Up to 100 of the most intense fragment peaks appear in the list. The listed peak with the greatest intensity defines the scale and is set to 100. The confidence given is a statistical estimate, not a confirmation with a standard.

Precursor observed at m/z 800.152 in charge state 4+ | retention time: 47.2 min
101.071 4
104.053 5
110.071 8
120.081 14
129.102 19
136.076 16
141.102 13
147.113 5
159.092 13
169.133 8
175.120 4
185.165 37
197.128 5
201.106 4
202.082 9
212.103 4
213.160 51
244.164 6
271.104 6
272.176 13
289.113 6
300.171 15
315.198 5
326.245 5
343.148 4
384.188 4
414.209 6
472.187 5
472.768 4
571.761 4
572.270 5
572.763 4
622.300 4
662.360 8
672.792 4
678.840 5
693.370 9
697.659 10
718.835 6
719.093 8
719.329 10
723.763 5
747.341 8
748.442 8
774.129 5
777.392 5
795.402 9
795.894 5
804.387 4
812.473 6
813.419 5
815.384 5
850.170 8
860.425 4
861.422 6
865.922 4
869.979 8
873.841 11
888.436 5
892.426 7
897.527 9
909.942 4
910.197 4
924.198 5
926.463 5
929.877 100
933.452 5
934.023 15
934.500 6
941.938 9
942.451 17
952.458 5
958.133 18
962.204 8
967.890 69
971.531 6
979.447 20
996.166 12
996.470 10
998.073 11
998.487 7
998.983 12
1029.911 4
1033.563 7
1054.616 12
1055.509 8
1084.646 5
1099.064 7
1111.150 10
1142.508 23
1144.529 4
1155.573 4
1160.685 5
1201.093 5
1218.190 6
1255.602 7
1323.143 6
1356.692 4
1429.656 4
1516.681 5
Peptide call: LVIPMNEGPFGKWVISC[+71.0371]IYSDDGGKSWK (90%)
Theoretical neutral mass: 3196.5726 Da
Matched intensity: 30%
Cleavages seen: 14 of 27
Protein match: exo-alpha-sialidase (Amuc_0625, B2UPI5)
Residues: 216-243
Species: Akkermansia muciniphila
Stretches of unproven order: L1-V2, P4-E7, G8-G11, K12-V14, G23-W27
Annotation: y1+ at 147.113, y6+ at 662.360, y7+ at 777.392, y8+ at 892.426, y9+ at 979.447, y10+ at 1142.508, y10++ at 571.761, y11+ at 1255.602, y12+ at 1429.656, y13+ at 1516.681, y14++ at 815.384, y21++ at 1201.093, y25+++ at 958.133, b2+ at 213.160, b3+ at 326.245, b11+ at 1155.573, y1-H2O+ at 129.102, a2+ at 185.165, precursor-NH3++++ at 795.894, int PMNE at 472.187, immonium M at 104.053, immonium F at 120.081, immonium Y at 136.076, immonium W at 159.092

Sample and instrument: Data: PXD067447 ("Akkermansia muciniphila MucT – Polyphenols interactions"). The sample was prepared from Akkermansia muciniphila ATCC BAA-835. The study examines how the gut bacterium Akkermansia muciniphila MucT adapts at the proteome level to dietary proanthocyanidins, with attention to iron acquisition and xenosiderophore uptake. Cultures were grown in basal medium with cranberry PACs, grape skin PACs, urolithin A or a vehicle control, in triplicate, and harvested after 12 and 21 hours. Sample details: strain: MucT (ATCC BAA-835); material: cells; medium: basal medium; treatment: vehicle control; time: 21 h. The peptides come from proteins digested with trypsin. Acquisition: HCD on Orbitrap Exploris 480.